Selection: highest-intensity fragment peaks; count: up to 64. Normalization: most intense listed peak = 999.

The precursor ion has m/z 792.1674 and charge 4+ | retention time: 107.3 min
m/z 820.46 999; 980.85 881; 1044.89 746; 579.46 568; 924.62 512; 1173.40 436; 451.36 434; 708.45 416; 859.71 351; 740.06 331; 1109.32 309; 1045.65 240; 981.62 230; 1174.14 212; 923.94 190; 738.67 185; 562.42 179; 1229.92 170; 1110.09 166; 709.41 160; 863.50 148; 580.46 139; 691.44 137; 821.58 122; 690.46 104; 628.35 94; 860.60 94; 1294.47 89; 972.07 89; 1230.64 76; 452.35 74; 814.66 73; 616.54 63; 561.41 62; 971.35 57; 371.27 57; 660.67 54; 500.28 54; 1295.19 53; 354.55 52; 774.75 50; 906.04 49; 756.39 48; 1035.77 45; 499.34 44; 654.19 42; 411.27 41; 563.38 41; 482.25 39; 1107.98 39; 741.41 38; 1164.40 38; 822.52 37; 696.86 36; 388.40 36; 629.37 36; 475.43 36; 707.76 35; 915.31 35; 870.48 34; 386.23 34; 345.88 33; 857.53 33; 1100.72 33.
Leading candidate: [TMTpro]-LQQEGSENERIEELQEQLEQK[TMTpro] 99%
PTMs: a TMTpro tag on the N-terminus and a TMTpro tag on K21
Mass error: -1.3 ppm
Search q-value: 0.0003
Taxon: Homo sapiens
Peak identities:
mz,ion
451.36,y1
579.46,y2
708.45,y3
411.27,y4^2
475.43,y5^2
738.67,b10^2
859.71,b12^2
980.85,b14^2
1044.89,b15^2
1109.32,b16^2
1173.40,b17^2
1229.92,b18^2
1294.47,b19^2
561.41,y2-18
562.42,y2-17
690.46,y3-18
923.94,b13^2 or y12^2
452.35,y1 isotope
563.38,y2-17 isotope
580.46,y2 isotope
709.41,y3 isotope

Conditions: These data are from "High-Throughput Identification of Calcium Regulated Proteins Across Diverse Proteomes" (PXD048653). The specimen is from Homo sapiens. Proteome integral solubility alteration (PISA) thermal stability assays were used to find proteins whose thermostability changes with calcium, across human cell lysate, yeast lysate and mouse mitochondria. In these runs, HEK293T lysates treated with EGTA, calcium, magnesium or calcium plus magnesium were heated over a 42-62 °C gradient, and the soluble fractions were TMTpro-multiplexed and fractionated. Protein digestion was performed with trypsin. Setup: Orbitrap Eclipse, CID. Low-resolution MS/MS; allow 0.5 m/z on fragment masses.